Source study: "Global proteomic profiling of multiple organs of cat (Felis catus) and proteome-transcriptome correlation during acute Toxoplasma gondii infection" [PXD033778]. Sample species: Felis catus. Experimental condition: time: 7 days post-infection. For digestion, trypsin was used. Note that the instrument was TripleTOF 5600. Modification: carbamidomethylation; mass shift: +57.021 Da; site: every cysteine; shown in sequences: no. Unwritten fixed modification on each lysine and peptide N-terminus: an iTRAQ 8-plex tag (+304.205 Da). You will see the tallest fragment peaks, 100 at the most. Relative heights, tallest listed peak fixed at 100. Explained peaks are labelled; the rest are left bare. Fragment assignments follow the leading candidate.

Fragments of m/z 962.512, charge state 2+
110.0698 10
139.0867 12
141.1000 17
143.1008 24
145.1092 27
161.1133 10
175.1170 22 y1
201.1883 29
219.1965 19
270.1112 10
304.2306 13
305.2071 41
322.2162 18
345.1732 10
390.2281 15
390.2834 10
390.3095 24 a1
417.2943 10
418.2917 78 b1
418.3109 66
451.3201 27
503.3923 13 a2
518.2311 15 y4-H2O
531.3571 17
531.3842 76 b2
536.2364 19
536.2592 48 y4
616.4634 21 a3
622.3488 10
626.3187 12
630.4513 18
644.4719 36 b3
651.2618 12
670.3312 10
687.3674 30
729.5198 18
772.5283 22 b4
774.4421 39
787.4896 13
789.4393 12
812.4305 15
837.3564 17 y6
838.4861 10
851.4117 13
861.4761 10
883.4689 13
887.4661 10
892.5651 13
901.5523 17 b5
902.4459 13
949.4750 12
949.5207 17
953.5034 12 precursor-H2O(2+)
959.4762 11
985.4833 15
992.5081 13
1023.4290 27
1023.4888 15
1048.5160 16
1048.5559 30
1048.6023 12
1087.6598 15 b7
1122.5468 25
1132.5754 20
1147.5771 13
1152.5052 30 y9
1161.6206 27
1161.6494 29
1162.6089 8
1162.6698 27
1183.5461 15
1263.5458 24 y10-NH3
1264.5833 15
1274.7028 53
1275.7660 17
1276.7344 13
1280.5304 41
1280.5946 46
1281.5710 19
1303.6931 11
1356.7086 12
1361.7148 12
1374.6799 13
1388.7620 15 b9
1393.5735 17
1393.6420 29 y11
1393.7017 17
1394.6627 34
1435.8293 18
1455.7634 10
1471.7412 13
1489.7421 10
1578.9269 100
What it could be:
1) LLIQESVWDETMR (confidence 99%)
Modified residues: only the fixed ones; Monoisotopic mass: 1923.0079 Da; Cleavages seen: 8 of 12; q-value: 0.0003